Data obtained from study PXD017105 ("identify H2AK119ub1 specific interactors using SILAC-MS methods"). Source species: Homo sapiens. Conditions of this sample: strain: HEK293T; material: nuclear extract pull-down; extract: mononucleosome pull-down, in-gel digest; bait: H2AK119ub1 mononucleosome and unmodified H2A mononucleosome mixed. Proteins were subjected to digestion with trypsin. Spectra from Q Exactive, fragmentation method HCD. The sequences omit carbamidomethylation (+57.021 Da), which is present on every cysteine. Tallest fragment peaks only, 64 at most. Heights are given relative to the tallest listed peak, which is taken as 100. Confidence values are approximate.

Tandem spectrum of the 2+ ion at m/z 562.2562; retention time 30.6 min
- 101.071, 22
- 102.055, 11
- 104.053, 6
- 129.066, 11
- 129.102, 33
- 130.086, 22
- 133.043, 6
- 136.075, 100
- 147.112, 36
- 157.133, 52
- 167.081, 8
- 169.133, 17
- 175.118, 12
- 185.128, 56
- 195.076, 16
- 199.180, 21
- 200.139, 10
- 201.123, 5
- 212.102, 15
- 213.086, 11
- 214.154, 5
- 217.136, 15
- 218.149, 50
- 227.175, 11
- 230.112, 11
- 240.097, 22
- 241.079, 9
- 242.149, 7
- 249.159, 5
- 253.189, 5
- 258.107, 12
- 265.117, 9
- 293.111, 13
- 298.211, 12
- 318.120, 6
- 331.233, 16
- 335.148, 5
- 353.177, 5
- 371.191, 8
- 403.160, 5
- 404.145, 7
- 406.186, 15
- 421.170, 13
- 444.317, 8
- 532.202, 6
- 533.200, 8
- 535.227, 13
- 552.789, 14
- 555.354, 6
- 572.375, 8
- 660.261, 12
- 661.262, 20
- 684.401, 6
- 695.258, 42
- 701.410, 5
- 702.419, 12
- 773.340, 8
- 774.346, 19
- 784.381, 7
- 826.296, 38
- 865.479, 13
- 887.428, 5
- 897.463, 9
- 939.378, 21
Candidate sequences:
1. ALLMCEACR (very strong)
Calculated monoisotopic mass: 1122.4984 Da
Mass error: -0.5 ppm
Cleavages seen: 7 of 8
Organism: Homo sapiens
Residues whose order the peaks leave open: A1-L2
Peak labels: immonium E at 102.06, immonium M at 104.05, immonium C(cam) at 133.04, a2 at 157.13, y1 at 175.12, b2 at 185.13, b3 at 298.21, y2-NH3 at 318.12, y2 at 335.15, y3 at 406.19, y4 at 535.23, y5 at 695.26, y6 at 826.30, y7 at 939.38